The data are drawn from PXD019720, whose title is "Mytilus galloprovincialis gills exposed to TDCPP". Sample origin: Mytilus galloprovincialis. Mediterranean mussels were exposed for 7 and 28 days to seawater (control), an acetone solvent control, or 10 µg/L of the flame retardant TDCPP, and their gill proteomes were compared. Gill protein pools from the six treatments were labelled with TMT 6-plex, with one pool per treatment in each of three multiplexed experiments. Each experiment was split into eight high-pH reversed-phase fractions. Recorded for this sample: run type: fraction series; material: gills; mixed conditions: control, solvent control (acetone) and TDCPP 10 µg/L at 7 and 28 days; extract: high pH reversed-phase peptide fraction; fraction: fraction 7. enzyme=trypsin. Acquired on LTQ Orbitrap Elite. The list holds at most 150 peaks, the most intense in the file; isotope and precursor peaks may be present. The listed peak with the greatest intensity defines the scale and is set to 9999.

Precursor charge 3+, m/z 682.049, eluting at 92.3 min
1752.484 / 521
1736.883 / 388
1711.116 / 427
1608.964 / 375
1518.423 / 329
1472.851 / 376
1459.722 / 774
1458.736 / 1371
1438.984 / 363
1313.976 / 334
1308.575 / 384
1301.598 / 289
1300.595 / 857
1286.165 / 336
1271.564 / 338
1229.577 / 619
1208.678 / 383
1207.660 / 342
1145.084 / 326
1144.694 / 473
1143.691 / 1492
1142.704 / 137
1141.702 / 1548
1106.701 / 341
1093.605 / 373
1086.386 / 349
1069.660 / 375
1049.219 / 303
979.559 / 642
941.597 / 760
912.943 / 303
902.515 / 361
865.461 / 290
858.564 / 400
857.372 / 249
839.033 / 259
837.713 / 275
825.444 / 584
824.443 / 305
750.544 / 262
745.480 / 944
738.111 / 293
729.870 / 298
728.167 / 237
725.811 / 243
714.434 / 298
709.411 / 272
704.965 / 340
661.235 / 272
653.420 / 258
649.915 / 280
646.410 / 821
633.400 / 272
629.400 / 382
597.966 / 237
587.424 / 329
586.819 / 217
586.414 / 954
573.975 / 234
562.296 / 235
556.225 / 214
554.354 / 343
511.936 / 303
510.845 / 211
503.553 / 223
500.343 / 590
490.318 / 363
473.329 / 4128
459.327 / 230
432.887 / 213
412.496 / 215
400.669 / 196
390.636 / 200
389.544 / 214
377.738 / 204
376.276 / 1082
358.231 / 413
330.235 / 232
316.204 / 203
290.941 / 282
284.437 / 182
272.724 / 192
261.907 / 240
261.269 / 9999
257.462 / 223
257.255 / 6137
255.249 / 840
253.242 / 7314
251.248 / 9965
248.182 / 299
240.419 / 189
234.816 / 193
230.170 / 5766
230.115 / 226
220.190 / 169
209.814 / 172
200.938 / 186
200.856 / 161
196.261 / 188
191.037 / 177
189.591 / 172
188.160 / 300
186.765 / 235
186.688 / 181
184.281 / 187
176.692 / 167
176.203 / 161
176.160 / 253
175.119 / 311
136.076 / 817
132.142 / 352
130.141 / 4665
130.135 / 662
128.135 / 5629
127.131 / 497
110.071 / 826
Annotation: 376.28 = y1 +K[+229.1629]; 473.33 = y2 +P; 586.41 = y3 +L; 902.52 = y7; 587.42 = b1 +[+229.1629]-K[+229.1629]; 979.56 = b5; 1458.74 = b10; 729.87 = b10++; 136.08 = imm Y; 230.17 = whole tag; 127.13 = reporter; 128.14 = reporter; 130.14 = reporter; 130.14 = reporter
ID: [+229.1629]-K[+229.1629]GYGDYGGSDLPK[+229.1629]
Confidence: probable
Elemental formula: C84[13C]12H149N18[15N]3O27 | Monoisotopic mass: 2043.1245 Da | Share of listed intensity explained: 29% | Bonds covered: 6 of 12 | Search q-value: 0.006 | Measured neutral mass: 2043.125 Da